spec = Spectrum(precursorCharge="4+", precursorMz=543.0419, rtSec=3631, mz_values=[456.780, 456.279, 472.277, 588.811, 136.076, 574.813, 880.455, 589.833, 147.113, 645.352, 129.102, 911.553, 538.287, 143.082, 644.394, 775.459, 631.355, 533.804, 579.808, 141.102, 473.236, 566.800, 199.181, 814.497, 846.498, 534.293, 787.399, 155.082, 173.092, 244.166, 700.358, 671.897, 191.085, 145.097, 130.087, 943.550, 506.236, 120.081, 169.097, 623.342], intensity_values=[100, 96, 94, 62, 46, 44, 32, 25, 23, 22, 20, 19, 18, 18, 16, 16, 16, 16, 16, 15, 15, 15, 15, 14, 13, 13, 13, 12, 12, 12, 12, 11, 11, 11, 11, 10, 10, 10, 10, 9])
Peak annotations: 129.102: y1-H2O; 130.087: y1-NH3; 136.076: immonium Y; 147.113: y1; 506.236: b4; 538.287: b9++; 579.808: b10-H2O++; 588.811: b10++; 645.352: b11++; 700.358: y6-NH3; 880.455: y7
Peptide matches:
1. RDAYVSRLNTIYQNNLTK, probability 90%
Modified residues: none | Molecular formula: C94H153N29O30 | Monoisotopic mass: 2168.1338 Da | Share of listed intensity explained: 29% | Bond coverage: 5 of 17 | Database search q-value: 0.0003 | Source protein: Glutathione reductase, mitochondrial (Gsr, P47791) | Location: 125-142 | Precursor neutral mass: 2168.138 Da | Residues whose order the peaks leave open: R1-Y4, V5-N9, Y12-T17

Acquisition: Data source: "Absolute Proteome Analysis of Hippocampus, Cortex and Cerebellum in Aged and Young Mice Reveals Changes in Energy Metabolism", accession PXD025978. The sample originates from Mus musculus. Protein digestion was performed with trypsin. The instrument was Q Exactive HF, and the fragmentation method was HCD.